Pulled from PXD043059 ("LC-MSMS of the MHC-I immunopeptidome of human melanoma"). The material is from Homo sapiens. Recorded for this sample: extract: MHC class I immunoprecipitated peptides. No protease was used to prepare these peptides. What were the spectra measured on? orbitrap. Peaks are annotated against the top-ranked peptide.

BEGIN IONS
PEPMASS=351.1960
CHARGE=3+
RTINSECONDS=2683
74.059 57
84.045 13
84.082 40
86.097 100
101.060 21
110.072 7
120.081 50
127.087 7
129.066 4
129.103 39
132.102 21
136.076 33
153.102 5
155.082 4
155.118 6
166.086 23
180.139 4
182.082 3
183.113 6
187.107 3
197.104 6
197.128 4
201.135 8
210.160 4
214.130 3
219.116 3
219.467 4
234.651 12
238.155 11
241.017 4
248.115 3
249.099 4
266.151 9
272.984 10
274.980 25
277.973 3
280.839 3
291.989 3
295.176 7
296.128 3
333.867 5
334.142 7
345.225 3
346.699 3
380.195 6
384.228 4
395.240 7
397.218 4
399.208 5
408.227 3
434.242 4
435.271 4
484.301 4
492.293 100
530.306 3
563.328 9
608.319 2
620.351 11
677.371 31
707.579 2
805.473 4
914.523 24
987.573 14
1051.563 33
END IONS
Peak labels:
| m/z | ion |
|---|---|
| 166.086 | y1 +F |
| 435.271 | y3 +RL |
| 492.293 | y4 +G |
| 563.328 | y5 +A |
| 620.351 | y6 +G |
| 677.371 | y7 +G |
| 805.473 | y8 +K |
| 183.113 | b2-CH4SO |
| 219.116 | a2 |
| 84.082 | immonium K-NH3 |
| 86.097 | immonium L/I |
| 120.081 | immonium F |
Candidate: M(+15.99)VKGGAGRLF
Estimated confidence: confident
Mods: oxidation on M1 | Elemental formula: C46H78N14O12S | Calculated monoisotopic mass: 1050.5644 Da | Error: +1.6 ppm | Cleavages seen: 7 of 9 | Protein match: Auxilin (DNAJC6, O75061) | Location: 25-34 | Species: Homo sapiens | Neutral mass: 1050.566 Da | Order not fixed by the main ion series: M1-V2, R8-L9